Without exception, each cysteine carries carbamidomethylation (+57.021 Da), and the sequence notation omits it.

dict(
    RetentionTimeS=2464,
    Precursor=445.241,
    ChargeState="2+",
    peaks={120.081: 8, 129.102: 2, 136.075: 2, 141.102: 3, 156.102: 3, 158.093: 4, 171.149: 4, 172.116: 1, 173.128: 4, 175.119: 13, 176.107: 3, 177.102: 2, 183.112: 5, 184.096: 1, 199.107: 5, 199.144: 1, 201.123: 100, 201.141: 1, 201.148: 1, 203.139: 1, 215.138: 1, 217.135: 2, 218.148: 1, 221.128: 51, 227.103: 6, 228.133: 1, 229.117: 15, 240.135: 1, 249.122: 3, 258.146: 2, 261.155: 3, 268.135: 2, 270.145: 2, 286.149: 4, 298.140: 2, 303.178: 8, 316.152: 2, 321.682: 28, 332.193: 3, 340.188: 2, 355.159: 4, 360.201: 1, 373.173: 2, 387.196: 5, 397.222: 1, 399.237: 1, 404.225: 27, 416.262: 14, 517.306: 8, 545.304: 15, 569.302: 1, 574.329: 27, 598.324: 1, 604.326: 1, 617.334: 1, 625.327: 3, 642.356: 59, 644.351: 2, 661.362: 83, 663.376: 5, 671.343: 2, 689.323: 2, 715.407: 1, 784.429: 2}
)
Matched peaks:
y1: 175.119
y3: 303.178
y4: 404.225
y5: 517.306
y6: 574.329
y7: 661.362
b2: 229.117
b3: 316.152
b4: 373.173
y1-NH3: 158.093
y3-NH3: 286.149
y4-NH3: 387.196
b3-H2O: 298.140
b4-H2O: 355.159
a2: 201.123
int. IT: 215.138
int. LSG-H2O: 240.135
int. LSG: 258.146
Peptide call: DLSGITGAR
Reliability: 0.99
Formula: C36H64N12O14; Theoretical neutral mass: 888.4665 Da; Explained intensity: 54%; Bonds covered: 6 of 8; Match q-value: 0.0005; Protein: Alpha-1-antichymotrypsin (SERPINA3, P01011); Taxon: Homo sapiens; Peptide ends: one end was not made by the enzyme; Residues whose order the peaks leave open: D1-L2, G7-A8

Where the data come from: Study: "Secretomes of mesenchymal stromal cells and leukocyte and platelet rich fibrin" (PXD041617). The specimen is from Homo sapiens. Conditions of this sample: material: L-PRF conditioned medium; extract: conditioned medium, 3 kDa ultrafiltration. Proteins were digested with trypsin. Spectra were recorded on LTQ Orbitrap Elite using HCD fragmentation.